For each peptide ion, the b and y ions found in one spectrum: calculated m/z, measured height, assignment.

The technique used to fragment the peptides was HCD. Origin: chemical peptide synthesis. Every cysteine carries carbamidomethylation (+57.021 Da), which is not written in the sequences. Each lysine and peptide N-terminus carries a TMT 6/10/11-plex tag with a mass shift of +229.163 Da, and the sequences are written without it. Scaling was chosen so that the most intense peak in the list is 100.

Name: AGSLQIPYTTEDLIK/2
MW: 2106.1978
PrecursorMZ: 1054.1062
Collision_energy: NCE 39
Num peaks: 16
301.207 15 b1
358.229 10 b2
376.276 56 y1
445.261 30 b3
489.360 18 y2
558.345 31 b4
602.444 28 y3
686.403 100 b5
717.471 7 y4
799.488 29 b6
846.513 3 y5
947.561 3 y6
1048.609 4 y7
1059.604 2 b8
1211.672 1 y8
1308.725 15 y9

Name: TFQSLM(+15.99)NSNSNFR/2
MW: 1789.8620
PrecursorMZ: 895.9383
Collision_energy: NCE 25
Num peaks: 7
175.119 50 y1
331.218 100 b1
478.286 50 b2
606.345 100 b3
693.377 50 b4
724.337 50 y6
806.461 50 b5

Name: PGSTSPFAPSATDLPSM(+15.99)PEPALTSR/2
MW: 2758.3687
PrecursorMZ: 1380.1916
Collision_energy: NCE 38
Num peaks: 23
175.119 21 y1
262.151 13 y2
363.199 10 y3
384.244 25 b2
471.276 48 b3
476.283 9 y4
547.320 2 y5
572.324 64 b4
644.373 97 y6
659.356 100 b5
756.409 4 b6
773.415 2 y7
870.468 35 y8
903.477 58 b7
974.514 79 b8
1158.599 4 b10
1201.588 6 y11
1229.636 5 b11
1314.672 6 y12
1330.684 5 b12
1445.711 24 b13
1530.747 2 y14
1558.795 8 b14

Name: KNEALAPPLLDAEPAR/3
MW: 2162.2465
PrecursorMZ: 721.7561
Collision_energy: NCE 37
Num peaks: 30
175.119 15 y1
294.218 3 b1^2+
343.209 38 y3
351.239 4 b2^2+
415.760 59 b3^2+
451.279 100 b4^2+
472.251 4 y4
491.272 12 y9^2+
507.821 100 b5^2+
539.798 45 y10^2+
543.289 21 y5
543.340 62 b6^2+
587.428 5 b1
591.866 10 b7^2+
658.315 14 y6
696.934 4 b9^2+
701.471 2 b2
771.400 16 y7
810.990 3 b11^2+
830.514 8 b3
884.484 9 y8
901.551 17 b4
981.536 32 y9
995.075 1 b15^2+
1014.635 19 b5
1078.589 35 y10
1085.672 20 b6
1149.626 8 y11
1262.710 3 y12
1333.747 2 y13

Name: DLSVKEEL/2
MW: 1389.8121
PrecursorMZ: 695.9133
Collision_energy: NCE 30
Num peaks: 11
345.197 45 b1
458.281 18 b2
501.323 25 b5^2+
545.313 11 b3
565.845 51 b6^2+
630.366 100 b7^2+
644.382 10 b4
747.445 12 y4
846.513 6 y5
933.545 12 y6
1046.630 14 y7

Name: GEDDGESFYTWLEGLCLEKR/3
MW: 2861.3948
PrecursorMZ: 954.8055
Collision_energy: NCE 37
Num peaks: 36
175.119 50 y1
266.692 73 y2^2+
287.192 16 b1
331.213 5 y3^2+
387.755 4 y4^2+
416.234 24 b2
467.771 13 y5^2+
524.313 10 y6^2+
531.261 82 b3
532.377 35 y2
552.823 77 y7^2+
617.345 13 y8^2+
646.288 100 b4
661.419 12 y3
673.887 19 y9^2+
703.310 20 b5
766.926 26 y10^2+
774.503 7 y4
832.352 61 b6
898.982 9 y12^2+
919.384 64 b7
934.534 31 y5
1016.032 7 y14^2+
1047.618 8 y6
1066.453 64 b8
1104.640 51 y7
1109.064 20 y16^2+
1166.578 6 y17^2+
1224.091 5 y18^2+
1229.516 25 b9
1233.682 48 y8
1330.564 23 b10
1344.649 6 b19^2+
1346.766 29 y9
1532.846 11 y10
1633.893 7 y11

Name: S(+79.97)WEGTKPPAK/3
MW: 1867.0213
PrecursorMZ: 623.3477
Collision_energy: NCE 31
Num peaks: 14
272.686 3 y3^2+
321.213 12 y4^2+
376.276 22 y1
397.169 16 b1
447.313 7 y2
499.842 14 y5^2+
544.366 28 y3
550.366 7 y6^2+
578.876 32 y7^2+
614.312 31 b6^2+
641.418 100 y4
643.398 13 y8^2+
712.290 6 b3
736.437 21 y9^2+